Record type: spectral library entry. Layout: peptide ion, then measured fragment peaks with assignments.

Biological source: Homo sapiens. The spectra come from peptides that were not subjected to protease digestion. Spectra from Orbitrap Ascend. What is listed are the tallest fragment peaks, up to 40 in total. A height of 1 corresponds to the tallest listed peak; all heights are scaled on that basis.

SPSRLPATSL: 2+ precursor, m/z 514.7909
* m=129.1025;h=0.034
* m=132.1022;h=0.032 y_1+
* m=136.0760;h=0.051
* m=171.1495;h=0.083
* m=173.1287;h=0.059
* m=201.1062;h=0.037
* m=201.1238;h=0.037 y_2-H2O+
* m=219.1341;h=0.256 y_2+
* m=233.1290;h=0.047
* m=376.1954;h=0.030
* m=389.2189;h=0.047
* m=396.7220;h=0.043 b_8-H2O++
* m=405.7274;h=0.033 b_8++
* m=428.2261;h=0.030 b_4+
* m=449.2325;h=0.063
* m=541.3096;h=0.050 b_5+
* m=577.2817;h=0.030
* m=632.3228;h=0.035
* m=636.3381;h=0.091
* m=678.3290;h=0.068
* m=681.4067;h=0.029 a_7+
* m=700.3667;h=0.033
* m=709.3998;h=0.156 b_7+
* m=761.3669;h=0.090
* m=766.4217;h=0.044
* m=779.3759;h=0.112
* m=782.4551;h=0.032 a_8+
* m=792.4362;h=0.099 b_8-H2O+
* m=799.4039;h=0.234
* m=809.3686;h=0.065
* m=810.4505;h=0.196 b_8+
* m=829.4092;h=0.186
* m=844.4941;h=0.049 y_8+
* m=878.4450;h=0.032
* m=879.4640;h=0.185 b_9-H2O+
* m=892.4074;h=0.079
* m=896.4561;h=1.000
* m=910.4198;h=0.078
* m=991.4739;h=0.035
* m=1027.4987;h=0.096
Certainty: 99%

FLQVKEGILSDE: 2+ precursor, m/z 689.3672
* m=120.0807;h=0.459 immonium F
* m=129.1023;h=0.298
* m=133.0859;h=0.130
* m=135.0341;h=0.153
* m=136.0758;h=0.472
* m=148.0605;h=0.177 y_1+
* m=157.0610;h=0.094
* m=173.1285;h=0.729 int(LS-CO)
* m=201.1238;h=0.192 int(LS)
* m=203.0667;h=0.158 int(SD)
* m=233.1651;h=0.687 a_2+
* m=235.1448;h=0.155
* m=261.1601;h=0.137 b_2+
* m=263.0873;h=0.296 y_2+
* m=292.1301;h=0.156
* m=310.1759;h=0.159
* m=350.1211;h=0.164 y_3+
* m=389.2179;h=0.315 b_3+
* m=463.2034;h=0.144 y_4+
* m=541.3355;h=0.119
* m=550.2854;h=0.112 y_10-H2O++
* m=556.3365;h=0.102
* m=592.3613;h=0.304
* m=609.3130;h=0.150
* m=609.3877;h=0.219
* m=643.3660;h=0.093
* m=802.4414;h=0.117 b_7+
* m=842.4717;h=0.101
* m=865.5035;h=1.000
* m=884.4590;h=0.106
* m=890.4482;h=0.358 y_8+
* m=915.5307;h=0.200 b_8+
* m=926.4503;h=0.103
* m=953.5003;h=0.098
* m=989.5178;h=0.378 y_9+
* m=1028.6157;h=0.213 b_9+
* m=1065.6259;h=0.213
* m=1099.5647;h=0.207 y_10-H2O+
* m=1100.5536;h=0.289 y_10-NH3+
* m=1117.5750;h=0.389 y_10+
Certainty: 99%